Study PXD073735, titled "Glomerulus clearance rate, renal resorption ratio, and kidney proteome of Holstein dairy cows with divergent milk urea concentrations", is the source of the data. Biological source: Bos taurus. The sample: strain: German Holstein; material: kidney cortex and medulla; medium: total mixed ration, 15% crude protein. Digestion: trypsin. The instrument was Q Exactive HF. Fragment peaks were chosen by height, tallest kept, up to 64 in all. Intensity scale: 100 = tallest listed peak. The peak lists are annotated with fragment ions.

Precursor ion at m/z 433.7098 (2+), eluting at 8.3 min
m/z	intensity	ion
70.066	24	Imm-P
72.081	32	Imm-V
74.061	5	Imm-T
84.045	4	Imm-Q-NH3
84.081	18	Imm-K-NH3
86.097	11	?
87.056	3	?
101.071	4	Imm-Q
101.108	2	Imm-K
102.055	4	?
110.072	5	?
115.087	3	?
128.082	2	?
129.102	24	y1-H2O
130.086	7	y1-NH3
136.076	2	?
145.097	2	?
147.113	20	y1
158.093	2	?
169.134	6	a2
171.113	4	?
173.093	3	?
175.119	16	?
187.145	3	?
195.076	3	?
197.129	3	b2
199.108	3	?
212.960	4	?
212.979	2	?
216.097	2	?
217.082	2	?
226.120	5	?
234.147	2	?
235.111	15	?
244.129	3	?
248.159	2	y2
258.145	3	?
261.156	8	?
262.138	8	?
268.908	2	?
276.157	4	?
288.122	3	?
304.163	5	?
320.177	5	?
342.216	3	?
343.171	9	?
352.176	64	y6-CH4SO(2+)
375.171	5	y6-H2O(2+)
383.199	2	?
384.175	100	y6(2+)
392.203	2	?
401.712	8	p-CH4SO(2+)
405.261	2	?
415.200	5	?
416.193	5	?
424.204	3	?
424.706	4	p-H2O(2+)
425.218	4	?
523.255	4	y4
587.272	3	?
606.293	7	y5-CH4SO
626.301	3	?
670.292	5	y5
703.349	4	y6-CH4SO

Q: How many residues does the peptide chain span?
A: It contains 7 residues.

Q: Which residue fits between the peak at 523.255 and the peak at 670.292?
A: Gap 147.037: methionine (M) with oxidation, residue mass 147.035.

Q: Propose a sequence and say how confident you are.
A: VPM(ox)M(ox)QTK
Probability: 0.95

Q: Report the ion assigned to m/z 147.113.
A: m/z: 147.113 | Ion: y1 | Description: the last residue (K), charge 1+

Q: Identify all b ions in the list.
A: b2.

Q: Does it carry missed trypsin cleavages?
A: None present.

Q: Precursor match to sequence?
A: Since the calculated m/z is 433.7092, the error works out to +1.5 ppm.